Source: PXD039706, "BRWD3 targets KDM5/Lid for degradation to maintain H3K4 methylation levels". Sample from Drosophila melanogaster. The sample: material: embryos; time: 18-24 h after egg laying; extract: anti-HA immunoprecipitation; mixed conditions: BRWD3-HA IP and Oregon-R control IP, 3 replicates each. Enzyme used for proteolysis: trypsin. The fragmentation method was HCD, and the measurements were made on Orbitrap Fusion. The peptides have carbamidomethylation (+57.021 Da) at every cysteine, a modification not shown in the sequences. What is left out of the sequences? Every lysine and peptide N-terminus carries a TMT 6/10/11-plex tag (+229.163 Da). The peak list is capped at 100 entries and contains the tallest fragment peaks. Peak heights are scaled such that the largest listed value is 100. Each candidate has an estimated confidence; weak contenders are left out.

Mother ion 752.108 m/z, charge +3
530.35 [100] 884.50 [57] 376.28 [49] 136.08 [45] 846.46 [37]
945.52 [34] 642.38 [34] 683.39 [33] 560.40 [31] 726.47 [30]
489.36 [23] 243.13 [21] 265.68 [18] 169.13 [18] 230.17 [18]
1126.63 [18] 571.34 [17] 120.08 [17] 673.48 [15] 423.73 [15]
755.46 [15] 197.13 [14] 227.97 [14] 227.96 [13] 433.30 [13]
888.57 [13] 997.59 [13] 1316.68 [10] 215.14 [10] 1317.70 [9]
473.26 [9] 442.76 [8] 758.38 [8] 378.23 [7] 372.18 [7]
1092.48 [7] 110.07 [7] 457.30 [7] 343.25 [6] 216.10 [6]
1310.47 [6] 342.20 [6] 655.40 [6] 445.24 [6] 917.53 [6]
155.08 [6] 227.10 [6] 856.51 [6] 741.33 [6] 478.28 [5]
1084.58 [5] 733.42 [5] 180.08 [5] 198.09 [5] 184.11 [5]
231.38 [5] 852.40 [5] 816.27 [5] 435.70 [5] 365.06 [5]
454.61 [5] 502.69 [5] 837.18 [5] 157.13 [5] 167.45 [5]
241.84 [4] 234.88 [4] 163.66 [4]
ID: INPEYVIEEIVPVPGK - 99%
Elemental formula: C100[13C]8H174N20[15N]2O29
Measured neutral mass: 2253.302 Da
Order taken from the database: P3-E4, I7-E9, I10-V11, P12-V13
Labelled peaks: 376.28 y1, 433.30 y2, 530.35 y3, 265.68 y3²⁺, 726.47 y5, 655.40 y10²⁺, 343.25 b1, 457.30 b2, 683.39 b4, 846.46 b5, 945.52 b6, 1316.68 b9, 917.53 a6, 155.08 internal PG, 169.13 internal VP-CO, 197.13 internal VP, 215.14 internal IE-CO, 227.10 internal PE, 243.13 internal IE, 342.20 internal VIE, 372.18 internal IEE, 136.08 immonium Y, 230.17 tag ion